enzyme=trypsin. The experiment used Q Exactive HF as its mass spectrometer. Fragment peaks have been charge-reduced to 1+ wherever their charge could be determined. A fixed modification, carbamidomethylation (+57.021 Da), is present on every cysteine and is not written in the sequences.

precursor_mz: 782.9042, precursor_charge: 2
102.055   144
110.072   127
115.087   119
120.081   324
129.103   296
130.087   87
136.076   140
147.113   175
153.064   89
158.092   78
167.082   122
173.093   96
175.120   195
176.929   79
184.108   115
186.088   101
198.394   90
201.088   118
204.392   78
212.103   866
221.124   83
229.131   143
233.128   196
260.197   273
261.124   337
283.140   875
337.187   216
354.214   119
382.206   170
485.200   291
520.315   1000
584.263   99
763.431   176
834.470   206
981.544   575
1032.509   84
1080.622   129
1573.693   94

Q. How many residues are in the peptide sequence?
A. The peptide is 15 residues long.

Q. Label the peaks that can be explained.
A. 120.081 [Imm-F] | 129.103 [y1-H2O] | 130.087 [y1-NH3] | 136.076 [Imm-Y] | 147.113 [y1] | 158.092 [int. NA-CO] | 184.108 [int. PN-CO] | 186.088 [int. NA] | 212.103 [int. PN] | 233.128 [int. PY-CO] | 260.197 [y2] | 261.124 [int. PY] | 283.140 [int. PNA] | 382.206 [int. PNAV] | 485.200 [b5] | 520.315 [y4] | 584.263 [b6] | 763.431 [y7] | 834.470 [y8] | 981.544 [y9] | 1080.622 [y10]

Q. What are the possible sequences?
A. SDPNAVFAGSVPYLK, 99%

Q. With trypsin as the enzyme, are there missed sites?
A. None.

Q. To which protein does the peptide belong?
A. 3-methylmercaptopropionyl-CoA dehydrogenase (H16_A0816, Q0KDF8), residues 511 to 525.

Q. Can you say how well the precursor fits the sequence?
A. Calculated m/z: 782.9039; error: +0.3 ppm.